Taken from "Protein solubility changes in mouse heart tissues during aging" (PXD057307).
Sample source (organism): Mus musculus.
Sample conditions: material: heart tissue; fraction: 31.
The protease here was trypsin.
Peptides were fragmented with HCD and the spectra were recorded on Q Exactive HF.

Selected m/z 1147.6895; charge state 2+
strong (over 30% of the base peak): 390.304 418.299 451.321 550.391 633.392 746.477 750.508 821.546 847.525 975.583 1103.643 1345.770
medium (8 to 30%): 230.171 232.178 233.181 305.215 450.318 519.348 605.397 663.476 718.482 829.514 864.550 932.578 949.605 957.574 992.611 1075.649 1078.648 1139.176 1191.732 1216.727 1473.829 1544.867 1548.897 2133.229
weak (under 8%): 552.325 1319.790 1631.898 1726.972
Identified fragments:
451.321 → y1 +K(tmtpro)
550.391 → y2 +V
663.476 → y3 +I
750.508 → y4 +S
821.546 → y5 +A
949.605 → y6 +Q
1078.648 → y7 +E
1191.732 → y8 +L
1319.790 → y9 +Q
1548.897 → y11 +TQ
418.299 → b1 +(tmtpro)-I
519.348 → b2 +T
633.392 → b3 +N
746.477 → b4 +L
847.525 → b5 +T
975.583 → b6 +Q
1103.643 → b7 +Q
1216.727 → b8 +L
1345.770 → b9 +E
1473.829 → b10 +Q
1544.867 → b11 +A
1631.898 → b12 +S
932.578 → y6-NH3
829.514 → b5-H2O
957.574 → b6-H2O
1726.972 → b13-H2O
390.304 → a1
605.397 → a3
718.482 → a4
1075.649 → a7
1139.176 → prec-NH3^2
305.215 → cleaved tag
Best hit: (tmtpro)-ITNLTQQLEQASIVK(tmtpro) 99%
Modifications: a TMTpro tag on the N-terminus and a TMTpro tag on K15; Calculated monoisotopic mass: 2293.3502 Da; Share of listed intensity explained: 91%; Bond coverage: 14 of 14; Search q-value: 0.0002; Protein: Desmoplakin (Dsp, E9Q557); Organism: Mus musculus; Stretches of unproven order: none